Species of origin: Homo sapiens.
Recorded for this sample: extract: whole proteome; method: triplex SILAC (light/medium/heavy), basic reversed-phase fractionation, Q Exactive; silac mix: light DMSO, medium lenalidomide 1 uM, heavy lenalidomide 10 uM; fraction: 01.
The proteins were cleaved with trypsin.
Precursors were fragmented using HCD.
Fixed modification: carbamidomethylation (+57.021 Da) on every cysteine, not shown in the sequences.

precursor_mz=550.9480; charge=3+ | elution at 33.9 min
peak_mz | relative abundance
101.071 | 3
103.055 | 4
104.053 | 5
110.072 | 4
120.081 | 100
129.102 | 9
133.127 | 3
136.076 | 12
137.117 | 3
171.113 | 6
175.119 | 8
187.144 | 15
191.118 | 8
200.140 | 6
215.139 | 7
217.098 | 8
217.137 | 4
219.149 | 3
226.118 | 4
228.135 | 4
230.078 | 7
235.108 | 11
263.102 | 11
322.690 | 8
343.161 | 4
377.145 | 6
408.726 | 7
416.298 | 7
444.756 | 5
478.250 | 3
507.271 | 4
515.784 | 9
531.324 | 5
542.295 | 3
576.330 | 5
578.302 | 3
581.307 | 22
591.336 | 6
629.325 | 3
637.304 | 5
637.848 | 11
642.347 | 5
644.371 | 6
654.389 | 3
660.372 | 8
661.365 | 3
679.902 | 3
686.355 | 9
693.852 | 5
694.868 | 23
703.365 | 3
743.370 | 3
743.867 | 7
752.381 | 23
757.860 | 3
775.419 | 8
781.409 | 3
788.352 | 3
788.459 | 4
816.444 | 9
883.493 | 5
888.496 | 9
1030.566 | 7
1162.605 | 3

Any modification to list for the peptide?
None.

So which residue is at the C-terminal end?
Residue: arginine (R).

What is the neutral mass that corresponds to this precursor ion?
The value is 1649.822 Da, the product of (m/z − 1.00728) and 3.

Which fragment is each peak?
175.12 -> y(1) +R, 416.30 -> y(3) +KL, 531.32 -> y(4) +D, 660.37 -> y(5) +E, 788.46 -> y(6) +K, 1030.57 -> y(8) +NQ, 515.78 -> y(8)²⁺, 581.31 -> y(9)²⁺ +M, 637.85 -> y(10)²⁺ +L, 694.87 -> y(11)²⁺ +N, 752.38 -> y(12)²⁺ +D, 263.10 -> b(2) +FD, 377.15 -> b(3) +N, 200.14 -> y(3)-NH3²⁺, 507.27 -> y(8)-NH3²⁺, 686.36 -> y(11)-NH3²⁺, 743.37 -> y(12)-H2O²⁺, 743.87 -> y(12)-NH3²⁺, 235.11 -> a(2), 228.14 -> int(NL), 230.08 -> int(DN), 343.16 -> int(DNL), 101.07 -> Q immonium, 104.05 -> M immonium, 120.08 -> F immonium

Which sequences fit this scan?
1. FDNLMNQKEDKLR (confidence 0.99)

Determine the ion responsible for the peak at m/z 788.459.
m/z 788.459 represents y(6), namely the last 6 residues (KEDKLR), charge 1+.

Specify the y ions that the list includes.
y1, y3, y4, y5, y6, y8, y9, y10, y11 and y12.

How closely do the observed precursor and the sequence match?
A theoretical m/z of 550.9471 puts the error at +1.6 ppm.